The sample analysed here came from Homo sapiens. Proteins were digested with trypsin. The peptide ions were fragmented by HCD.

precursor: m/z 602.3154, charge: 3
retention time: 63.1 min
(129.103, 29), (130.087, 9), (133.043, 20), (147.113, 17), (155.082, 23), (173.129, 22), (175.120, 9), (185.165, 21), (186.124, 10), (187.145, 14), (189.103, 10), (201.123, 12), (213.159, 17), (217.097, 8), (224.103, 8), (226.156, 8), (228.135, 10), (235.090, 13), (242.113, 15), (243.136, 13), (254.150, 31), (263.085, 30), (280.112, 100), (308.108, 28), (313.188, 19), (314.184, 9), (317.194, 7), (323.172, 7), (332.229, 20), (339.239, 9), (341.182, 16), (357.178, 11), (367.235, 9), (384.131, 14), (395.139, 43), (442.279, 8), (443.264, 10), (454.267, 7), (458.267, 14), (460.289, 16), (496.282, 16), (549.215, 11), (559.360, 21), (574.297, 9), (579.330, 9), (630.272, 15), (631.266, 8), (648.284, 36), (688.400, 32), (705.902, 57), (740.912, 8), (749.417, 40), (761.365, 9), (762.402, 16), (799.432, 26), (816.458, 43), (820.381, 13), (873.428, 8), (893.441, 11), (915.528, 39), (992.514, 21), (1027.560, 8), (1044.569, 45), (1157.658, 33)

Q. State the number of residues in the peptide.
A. Residue count: 16.

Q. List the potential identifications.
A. C[Carbamidomethyl]FSPGVIEVQEVQGKK - 0.99

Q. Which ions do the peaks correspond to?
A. 280.112 a2; 705.902 y13++; 1044.569 y9; 816.458 y7; 395.139 b3; 749.417 y14++; 915.528 y8; 648.284 b6; 1157.658 y10; 688.400 y6; 254.150 internal-PGV; 129.103 y1-H2O; 308.108 b2; 799.432 y7-NH3; 155.082 internal-PG; 185.165 internal-VI-CO; 559.360 y5; 133.043 a1; 332.229 y3; 147.113 y1; 213.159 internal-VI; 341.182 internal-SPGV; 460.289 y4; 242.113 internal-SPG; 630.272 b6-H2O; 458.267 y8++; 243.136 internal-IE; 549.215 b5; 357.178 internal-EVQ; 186.124 internal-GK; 228.135 internal-VQ; 443.264 y4-NH3; 761.365 b7; 130.087 y1-NH3; 579.330 y10++; 314.184 internal-QGK; 367.235 internal-PGVI; 224.103 internal-SPG-H2O; 740.912 y14-NH3++; 442.279 y4-H2O

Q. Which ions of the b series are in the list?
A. b2, b3, b5, b6 and b7.